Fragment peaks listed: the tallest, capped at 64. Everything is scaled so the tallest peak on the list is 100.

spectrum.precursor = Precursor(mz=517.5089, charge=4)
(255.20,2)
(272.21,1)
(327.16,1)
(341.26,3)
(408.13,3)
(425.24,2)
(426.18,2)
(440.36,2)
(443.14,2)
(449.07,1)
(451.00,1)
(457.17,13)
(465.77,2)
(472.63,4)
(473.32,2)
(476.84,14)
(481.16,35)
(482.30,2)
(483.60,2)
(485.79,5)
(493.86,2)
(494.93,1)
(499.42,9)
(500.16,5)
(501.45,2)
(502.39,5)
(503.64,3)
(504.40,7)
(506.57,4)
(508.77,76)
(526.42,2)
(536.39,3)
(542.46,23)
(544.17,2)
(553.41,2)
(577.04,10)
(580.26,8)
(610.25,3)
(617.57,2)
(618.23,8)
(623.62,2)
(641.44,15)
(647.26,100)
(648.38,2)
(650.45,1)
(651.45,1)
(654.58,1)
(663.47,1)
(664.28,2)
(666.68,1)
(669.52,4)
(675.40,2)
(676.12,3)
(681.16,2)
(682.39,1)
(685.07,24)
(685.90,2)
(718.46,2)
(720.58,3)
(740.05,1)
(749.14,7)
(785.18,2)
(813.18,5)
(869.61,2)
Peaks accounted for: b5 at 443.14 | y11³⁺ at 457.17 | y3 at 473.32 | y7²⁺ at 476.84 | b6 at 500.16 | y15³⁺ at 542.46 | y9²⁺ at 577.04 | y16³⁺ at 580.26 | b8-H2O at 610.25 | y10²⁺ at 641.44 | y18³⁺ at 647.26 | y11²⁺ at 685.07 | y12²⁺ at 720.58 | y13²⁺ at 749.14 | y15²⁺ at 813.18
Sequence: GASNLGAGASESLHVKDYKY (99%)
Modifications: none | Chemical formula: C90H139N25O31 | Monoisotopic mass: 2066.0069 Da | Matched intensity: 51% | Measured neutral mass: 2066.006 Da | Stretches of unproven order: G1-A2, S3-N4, S12-L13, H14-D17, Y18-Y20

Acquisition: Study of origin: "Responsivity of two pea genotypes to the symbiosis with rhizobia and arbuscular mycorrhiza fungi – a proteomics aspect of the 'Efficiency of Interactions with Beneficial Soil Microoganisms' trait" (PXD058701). The sample is from Lathyrus oleraceus. Sample conditions: strain: k-3358 (low responsive); material: root; treatment: non-inoculated control; time: 4 weeks growth; medium: non-sterile soil. Digestion of the proteins employed trypsin. Instrument: LTQ Orbitrap; fragmentation: CID. The fragment scans are low resolution (about ±0.5 m/z).